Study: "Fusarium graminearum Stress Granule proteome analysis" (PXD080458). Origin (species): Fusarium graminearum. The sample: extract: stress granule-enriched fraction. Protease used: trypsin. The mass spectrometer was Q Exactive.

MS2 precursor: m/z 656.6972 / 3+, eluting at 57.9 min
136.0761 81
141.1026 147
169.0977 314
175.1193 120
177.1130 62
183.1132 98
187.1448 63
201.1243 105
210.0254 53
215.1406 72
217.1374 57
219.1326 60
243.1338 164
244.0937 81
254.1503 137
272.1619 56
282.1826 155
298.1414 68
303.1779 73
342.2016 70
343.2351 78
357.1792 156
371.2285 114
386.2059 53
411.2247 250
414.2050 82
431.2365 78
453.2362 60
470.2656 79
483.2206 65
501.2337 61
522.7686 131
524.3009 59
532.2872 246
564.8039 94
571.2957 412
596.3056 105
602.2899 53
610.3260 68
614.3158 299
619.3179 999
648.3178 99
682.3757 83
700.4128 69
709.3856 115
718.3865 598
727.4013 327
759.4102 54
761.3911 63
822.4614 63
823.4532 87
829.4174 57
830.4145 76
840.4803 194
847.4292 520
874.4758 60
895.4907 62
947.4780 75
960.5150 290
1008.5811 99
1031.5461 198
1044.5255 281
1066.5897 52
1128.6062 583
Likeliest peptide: ISAVQDIIPALEVSTQQR (0.99)
Modified residues: none; Molecular formula: C85H146N24O29; Mass error: +0.5 ppm; Cleavages seen: 15 of 17; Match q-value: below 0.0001; Source protein: Heat shock protein 60 (FUG_LOCUS356236, A0A4U9FH96); Location: 258-275; Precursor neutral mass: 1967.070 Da
Peak assignments:
mz,ion
175.1193,y1
303.1779,y2
431.2365,y3
532.2872,y4
619.3179,y5
718.3865,y6
847.4292,y7
960.5150,y8
1031.5461,y9
1128.6062,y10
564.8039,y10 2+
201.1243,b2
272.1619,b3
371.2285,b4
614.3158,b6
727.4013,b7
840.4803,b8
1008.5811,b10
602.2899,y5-NH3
829.4174,y7-H2O
183.1132,b2-H2O
254.1503,b3-H2O
596.3056,b6-H2O
709.3856,b7-H2O
823.4532,b8-NH3
343.2351,a4
141.1026,internal-PA-CO
169.0977,internal-PA
215.1406,internal-LE-CO
243.1338,internal-LE
244.0937,internal-QD
282.1826,internal-IPA
342.2016,internal-DII
357.1792,internal-QDI
386.2059,internal-SAVQ
411.2247,internal-PALE
470.2656,internal-QDII